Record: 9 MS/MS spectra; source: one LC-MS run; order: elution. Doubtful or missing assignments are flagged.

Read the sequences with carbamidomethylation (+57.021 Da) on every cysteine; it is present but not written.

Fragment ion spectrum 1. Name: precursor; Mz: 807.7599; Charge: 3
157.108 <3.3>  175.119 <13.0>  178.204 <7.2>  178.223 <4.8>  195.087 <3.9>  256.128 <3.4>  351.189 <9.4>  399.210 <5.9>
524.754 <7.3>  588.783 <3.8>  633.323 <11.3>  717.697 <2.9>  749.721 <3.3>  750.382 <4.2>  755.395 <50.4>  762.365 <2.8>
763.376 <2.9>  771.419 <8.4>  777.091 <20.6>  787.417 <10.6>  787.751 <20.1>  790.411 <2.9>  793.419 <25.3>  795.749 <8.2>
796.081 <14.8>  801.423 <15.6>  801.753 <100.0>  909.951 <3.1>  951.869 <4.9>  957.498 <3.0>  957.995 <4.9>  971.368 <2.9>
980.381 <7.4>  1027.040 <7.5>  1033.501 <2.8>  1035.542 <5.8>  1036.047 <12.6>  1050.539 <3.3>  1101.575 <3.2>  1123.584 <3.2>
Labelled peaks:
* 175.12 = y1+ +R
* 1035.54 = y17++
* 195.09 = b2+ +GH
* 351.19 = b3+ +R
* 524.75 = b8++
* 588.78 = b9++ +Q
* 1123.58 = b19++
* 157.11 = y1-H2O+
* 801.42 = prec-H2O+++
* 801.75 = prec-NH3+++
* 1036.05 = y17++ iso1
Possible identities:
- GHRPFHCRQPGSVYRLPSLR selected as M+1 (85%)
- something else (15%)
Calculated mass: 2419.2556 Da

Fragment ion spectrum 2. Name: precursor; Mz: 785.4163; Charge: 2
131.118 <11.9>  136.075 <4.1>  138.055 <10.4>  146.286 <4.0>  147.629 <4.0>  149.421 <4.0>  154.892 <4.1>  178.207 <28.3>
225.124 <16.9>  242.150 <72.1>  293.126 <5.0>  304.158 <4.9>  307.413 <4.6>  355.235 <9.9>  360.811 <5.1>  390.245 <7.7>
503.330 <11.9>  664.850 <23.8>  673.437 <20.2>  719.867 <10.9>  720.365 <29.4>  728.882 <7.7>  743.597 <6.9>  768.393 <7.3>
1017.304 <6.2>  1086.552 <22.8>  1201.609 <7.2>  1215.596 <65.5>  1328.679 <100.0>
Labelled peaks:
* 390.25 = y3+ +SRK
* 503.33 = y4+ +L
* 673.44 = y6+ +AV
* 1086.55 = y11+
* 1215.60 = y12+ +E
* 1328.68 = y13+ +I
* 664.85 = y13++
* 728.88 = y14++ +Q
* 242.15 = b2+ +IQ
* 355.24 = b3+ +I
* 719.87 = y14-H2O++
* 720.37 = y14-NH3++
* 225.12 = b2-NH3+
Possible identities:
- IQIED[Dehydrated]GSGDAVLSRK (35%)
- IQIEDGSGD[Dehydrated]AVLSRK (30%)
- IQIEDGS[Dehydrated]GDAVLSRK (25%)
Positional isomers that this scan does not fully resolve.

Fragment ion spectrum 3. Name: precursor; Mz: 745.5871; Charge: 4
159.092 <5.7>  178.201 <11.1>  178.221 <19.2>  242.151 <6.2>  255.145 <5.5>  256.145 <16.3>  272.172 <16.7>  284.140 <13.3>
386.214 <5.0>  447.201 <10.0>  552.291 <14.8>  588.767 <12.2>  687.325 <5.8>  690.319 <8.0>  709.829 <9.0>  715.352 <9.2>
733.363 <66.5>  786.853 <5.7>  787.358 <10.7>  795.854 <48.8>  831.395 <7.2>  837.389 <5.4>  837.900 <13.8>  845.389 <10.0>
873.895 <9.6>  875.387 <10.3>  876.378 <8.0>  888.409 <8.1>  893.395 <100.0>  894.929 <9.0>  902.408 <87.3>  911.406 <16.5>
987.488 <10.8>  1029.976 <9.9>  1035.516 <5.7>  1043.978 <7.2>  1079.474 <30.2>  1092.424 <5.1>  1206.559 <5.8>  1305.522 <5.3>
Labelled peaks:
* 272.17 = y2+ +PR
* 386.21 = y3+ +N
* 733.36 = y6+ +YT[Dehydrated]T
* 893.40 = y7+ +C
* 447.20 = y7++
* 1079.47 = y8+ +W
* 588.77 = y9++ +P
* 242.15 = b3+ +AGL
* 709.83 = b12++
* 795.85 = b14++ +GD
* 845.39 = b15++ +V
* 873.90 = b16++ +G
* 902.41 = b17++ +G
* 1043.98 = b19++ +PW
* 255.15 = y2-NH3+
* 552.29 = y5-H2O+
* 715.35 = y6-H2O+
* 875.39 = y7-H2O+
* 786.85 = b14-H2O++
* 256.15 = int PW-CO
* 284.14 = int PW
* 159.09 = immonium W
* 787.36 = b14-H2O++ iso1
Possible identities:
- AGLEKNYCRNPDGDVGGPWCYT[Dehydrated]TNPR (20%)
- AGLEKNYCRNPDGDVGGPWCYTT[Dehydrated]NPR (20%)
- something else (60%)
Positional isomers that this scan does not fully resolve.

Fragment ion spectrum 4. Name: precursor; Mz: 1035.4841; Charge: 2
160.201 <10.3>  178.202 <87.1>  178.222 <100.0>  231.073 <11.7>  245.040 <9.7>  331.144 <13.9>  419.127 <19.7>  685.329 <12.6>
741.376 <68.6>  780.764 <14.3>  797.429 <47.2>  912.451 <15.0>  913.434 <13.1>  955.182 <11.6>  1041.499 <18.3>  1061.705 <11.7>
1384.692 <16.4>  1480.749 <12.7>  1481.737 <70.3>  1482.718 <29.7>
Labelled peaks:
* 797.43 = y8+
* 912.45 = y9+ +N[Deamidated]
* 1041.50 = y10+ +E
* 1384.69 = y13+ +PFV
* 1481.74 = y14+ +P
* 741.38 = y14++
* 331.14 = b3+ +VAC
* 419.13 = int CEE
Possible identities:
- VACEEPPFVEN[Deamidated]GAANLHSK (90%)
Calculated mass: 2068.9524 Da
Protein match: Coagulation factor XIII B chain (F13B, F6XAB8)
Position in protein: 334-352

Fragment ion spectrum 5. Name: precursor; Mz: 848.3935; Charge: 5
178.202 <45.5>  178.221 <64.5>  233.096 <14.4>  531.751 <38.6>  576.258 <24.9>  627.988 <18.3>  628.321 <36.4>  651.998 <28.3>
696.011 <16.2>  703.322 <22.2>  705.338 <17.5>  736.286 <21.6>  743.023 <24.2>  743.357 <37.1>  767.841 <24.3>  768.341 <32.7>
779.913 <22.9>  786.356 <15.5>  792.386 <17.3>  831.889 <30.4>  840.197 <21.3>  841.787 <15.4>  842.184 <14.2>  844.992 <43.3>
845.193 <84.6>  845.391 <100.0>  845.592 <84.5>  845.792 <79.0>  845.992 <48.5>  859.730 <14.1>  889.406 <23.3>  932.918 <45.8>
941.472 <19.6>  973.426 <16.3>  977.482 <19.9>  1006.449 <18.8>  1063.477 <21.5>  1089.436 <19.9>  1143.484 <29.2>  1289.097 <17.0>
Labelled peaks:
* 531.75 = y8++
* 703.32 = y11++ +VED
* 767.84 = y12++ +E
* 831.89 = y13++ +K
* 889.41 = y14++ +D
* 932.92 = y15++ +S
* 1006.45 = y16++ +F
* 1063.48 = y17++ +N
* 1143.48 = y18++ +C
* 779.91 = b12++
* 941.47 = b15++ +HGE
* 627.99 = b15+++
* 743.02 = b18+++ +ACN
* 844.99 = prec-NH3^5
* 628.32 = b15+++ iso1
* 743.36 = b18+++ iso1
* 768.34 = y12++ iso1
* 845.19 = prec-NH3^5 iso1
* 845.39 = prec-NH3^5 iso2
* 845.59 = prec-NH3^5 iso3
Possible identities:
- YRYAYLLRPSQFHGEACNFSDKEVEDCVTNRPCR (40%)
- something else (60%)

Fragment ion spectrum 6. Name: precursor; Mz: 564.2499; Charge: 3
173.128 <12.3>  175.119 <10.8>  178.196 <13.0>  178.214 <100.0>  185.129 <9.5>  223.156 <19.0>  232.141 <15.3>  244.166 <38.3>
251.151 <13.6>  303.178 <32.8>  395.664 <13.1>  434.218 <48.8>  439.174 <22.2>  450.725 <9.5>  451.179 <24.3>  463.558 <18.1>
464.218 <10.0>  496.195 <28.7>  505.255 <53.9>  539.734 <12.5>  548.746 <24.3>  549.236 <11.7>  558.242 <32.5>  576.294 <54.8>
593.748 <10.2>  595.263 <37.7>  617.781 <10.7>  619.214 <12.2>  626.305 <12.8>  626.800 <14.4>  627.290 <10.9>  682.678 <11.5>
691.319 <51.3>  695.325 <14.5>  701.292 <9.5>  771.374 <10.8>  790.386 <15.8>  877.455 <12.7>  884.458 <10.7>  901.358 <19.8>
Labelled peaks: none made
Possible identities: no confident match

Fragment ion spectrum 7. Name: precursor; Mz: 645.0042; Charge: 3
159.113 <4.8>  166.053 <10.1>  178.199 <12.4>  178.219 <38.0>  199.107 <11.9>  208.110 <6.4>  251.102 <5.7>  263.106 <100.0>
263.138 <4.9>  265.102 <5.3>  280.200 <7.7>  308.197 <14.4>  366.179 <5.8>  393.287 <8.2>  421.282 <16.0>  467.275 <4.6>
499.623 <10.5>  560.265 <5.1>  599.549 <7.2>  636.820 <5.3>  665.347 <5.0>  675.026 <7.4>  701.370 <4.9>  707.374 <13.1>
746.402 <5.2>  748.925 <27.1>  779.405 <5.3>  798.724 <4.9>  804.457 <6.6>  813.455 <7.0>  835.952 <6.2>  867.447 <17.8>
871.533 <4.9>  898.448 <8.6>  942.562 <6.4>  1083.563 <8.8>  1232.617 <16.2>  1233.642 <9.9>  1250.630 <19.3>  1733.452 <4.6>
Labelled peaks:
* 166.05 = y1+ +M[Oxidation]
* 263.11 = y2+ +P
* 366.18 = b3+ +DHL
* 560.27 = b5+ +HG
* 867.45 = b8+ +PPL
* 1250.63 = b12+
* 779.41 = b15++ +PPL
* 835.95 = b16++ +L
* 199.11 = y2-CH4SO+
* 1232.62 = b12-H2O+
* 665.35 = b13-H2O++
* 308.20 = int PPL
* 421.28 = int PPLL
Possible identities:
- DHLHGPPLPQGTPPLLPM[Oxidation] (90%)
Calculated mass: 1931.9928 Da

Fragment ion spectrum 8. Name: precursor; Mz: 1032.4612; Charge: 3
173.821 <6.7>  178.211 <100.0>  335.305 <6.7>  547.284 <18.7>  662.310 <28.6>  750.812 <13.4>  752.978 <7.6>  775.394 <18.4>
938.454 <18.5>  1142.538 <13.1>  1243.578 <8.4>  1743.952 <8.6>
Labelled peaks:
* 547.28 = y6+
* 662.31 = y7+ +N[Deamidated]
* 775.39 = y8+ +L
* 938.45 = y9+ +Y
* 1142.54 = y11+ +GF
* 1243.58 = y12+ +T
* 750.81 = y14-NH3++
Possible identities:
- YTTFEYPNTINFSCNTGFYLN[Deamidated]GANSAK (60%)
- something else (40%)

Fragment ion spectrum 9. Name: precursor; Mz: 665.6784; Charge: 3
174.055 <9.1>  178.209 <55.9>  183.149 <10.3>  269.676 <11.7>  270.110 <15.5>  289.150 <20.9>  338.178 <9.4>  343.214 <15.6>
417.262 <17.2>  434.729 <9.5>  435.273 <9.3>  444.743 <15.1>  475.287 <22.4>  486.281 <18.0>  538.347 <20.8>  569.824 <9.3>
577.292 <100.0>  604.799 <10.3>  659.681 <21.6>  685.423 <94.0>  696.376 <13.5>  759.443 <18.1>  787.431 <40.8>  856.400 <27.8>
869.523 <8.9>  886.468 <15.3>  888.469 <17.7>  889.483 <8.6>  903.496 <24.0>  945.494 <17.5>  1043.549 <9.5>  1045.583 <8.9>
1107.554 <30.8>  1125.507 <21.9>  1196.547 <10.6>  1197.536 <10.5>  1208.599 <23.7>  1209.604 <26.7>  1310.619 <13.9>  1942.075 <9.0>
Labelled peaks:
* 475.29 = y4+
* 685.42 = y6+ +PI
* 343.21 = y6++
* 903.50 = y7+ +W[Dioxidation]
* 1107.55 = y9+ +GM[Oxidation]
* 1208.60 = y10+ +T
* 604.80 = y10++
* 417.26 = b3+ +RFI
* 577.29 = b4+ +C
* 289.15 = b4++
* 787.43 = b6+ +PL
* 888.47 = b7+ +T
* 444.74 = b7++
* 945.49 = b8+ +G
* 1310.62 = b10+ +M[Oxidation]W[Dioxidation]
* 886.47 = y7-NH3+
* 1043.55 = y9-CH4SO+
* 659.68 = prec-H2O+++
* 1209.60 = y10+ iso1
Possible identities:
- RFICPLTGM[Oxidation]W[Dioxidation]PINTLK (90%)
Calculated mass: 1994.0118 Da

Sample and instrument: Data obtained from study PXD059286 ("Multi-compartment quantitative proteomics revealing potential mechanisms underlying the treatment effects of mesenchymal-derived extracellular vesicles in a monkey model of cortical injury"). The biological source of the sample is Macaca mulatta. Sample conditions: material: depleted plasma; health: cortical injury of primary motor cortex; time: 14 days after injury (before second infusion). Digestion was done with trypsin. Peptides were fragmented with HCD and the spectra were recorded on Orbitrap Fusion Lumos.